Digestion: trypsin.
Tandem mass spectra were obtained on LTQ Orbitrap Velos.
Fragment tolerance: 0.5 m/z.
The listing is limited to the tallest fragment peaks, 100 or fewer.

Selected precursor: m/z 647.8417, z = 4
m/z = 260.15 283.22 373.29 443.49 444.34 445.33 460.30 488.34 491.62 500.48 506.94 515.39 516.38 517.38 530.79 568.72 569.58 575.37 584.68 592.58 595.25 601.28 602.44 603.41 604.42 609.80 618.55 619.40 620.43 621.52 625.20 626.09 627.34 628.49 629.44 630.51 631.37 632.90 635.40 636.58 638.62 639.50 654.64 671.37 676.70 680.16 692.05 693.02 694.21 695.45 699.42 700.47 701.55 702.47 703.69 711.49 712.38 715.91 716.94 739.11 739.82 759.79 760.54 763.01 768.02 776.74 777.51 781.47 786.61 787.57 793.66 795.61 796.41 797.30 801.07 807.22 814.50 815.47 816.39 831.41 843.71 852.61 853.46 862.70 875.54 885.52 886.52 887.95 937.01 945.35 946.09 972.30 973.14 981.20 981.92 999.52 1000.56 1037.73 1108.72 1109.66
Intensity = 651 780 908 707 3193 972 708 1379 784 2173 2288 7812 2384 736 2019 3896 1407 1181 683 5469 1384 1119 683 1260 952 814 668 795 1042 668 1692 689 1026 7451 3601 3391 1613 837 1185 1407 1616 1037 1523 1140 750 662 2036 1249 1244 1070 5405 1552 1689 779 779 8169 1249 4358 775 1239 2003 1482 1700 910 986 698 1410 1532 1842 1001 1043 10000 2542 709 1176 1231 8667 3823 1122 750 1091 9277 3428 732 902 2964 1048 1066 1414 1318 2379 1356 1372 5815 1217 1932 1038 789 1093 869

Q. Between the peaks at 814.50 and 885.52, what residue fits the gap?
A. Difference 71.02, in line with alanine (A) (residue mass 71.04).

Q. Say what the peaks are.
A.
795.61 → b15^2
852.61 → b16^2
814.50 → y8
711.49 → b13^2
515.39 → y5
628.49 → y6
981.20 → b19^2
699.42 → y7
815.47 → y8 isotope
629.44 → y6 isotope
444.34 → y4
885.52 → y9
516.38 → y5 isotope
500.48 → y10^2
999.52 → y10
700.47 → y7 isotope
759.79 → b14^2
488.34 → b5
1108.72 → b22^2
887.95 → b17^2
886.52 → y9 isotope
1000.56 → y10 isotope
445.33 → y4 isotope
373.29 → y3
1037.73 → b20^2
460.30 → a5
443.49 → y9^2
260.15 → y2

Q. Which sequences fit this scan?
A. LGFGIYNVHTGFDPANADALAALLK
Assignment confidence: 0.99

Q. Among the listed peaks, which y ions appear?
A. y2, y3, y4, y5, y6, y7, y8, y9 and y10.

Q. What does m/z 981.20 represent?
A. m/z 981.20 is assigned as b19^2, that is, the first 19 residues (LGFGIYNVHTGFDPANADA), charge 2+.

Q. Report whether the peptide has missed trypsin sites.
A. No.

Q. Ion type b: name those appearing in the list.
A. b5, b13, b14, b15, b16, b17, b19, b20 and b22.